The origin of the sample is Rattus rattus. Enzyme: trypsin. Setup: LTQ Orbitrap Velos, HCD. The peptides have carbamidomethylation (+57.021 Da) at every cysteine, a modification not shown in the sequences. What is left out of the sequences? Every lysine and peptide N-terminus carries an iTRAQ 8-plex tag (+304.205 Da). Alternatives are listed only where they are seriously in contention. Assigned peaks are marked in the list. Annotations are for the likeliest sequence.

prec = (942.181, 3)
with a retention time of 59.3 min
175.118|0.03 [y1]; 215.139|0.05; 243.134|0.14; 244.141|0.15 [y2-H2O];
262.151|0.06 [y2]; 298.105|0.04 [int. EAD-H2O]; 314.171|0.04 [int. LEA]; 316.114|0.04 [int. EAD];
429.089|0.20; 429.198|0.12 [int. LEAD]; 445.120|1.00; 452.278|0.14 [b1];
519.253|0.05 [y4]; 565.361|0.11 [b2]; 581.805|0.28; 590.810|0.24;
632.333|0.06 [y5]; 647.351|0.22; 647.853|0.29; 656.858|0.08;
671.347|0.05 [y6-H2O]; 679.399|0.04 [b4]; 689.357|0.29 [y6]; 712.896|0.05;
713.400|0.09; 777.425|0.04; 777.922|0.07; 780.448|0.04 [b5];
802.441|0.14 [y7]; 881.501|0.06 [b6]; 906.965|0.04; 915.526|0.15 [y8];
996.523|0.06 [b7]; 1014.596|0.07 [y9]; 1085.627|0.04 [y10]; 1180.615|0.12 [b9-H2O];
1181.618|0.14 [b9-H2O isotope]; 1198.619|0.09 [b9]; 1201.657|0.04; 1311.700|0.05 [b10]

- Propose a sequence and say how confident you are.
  FLGGTTDTTILEADAVLLGLQESR, probability 99%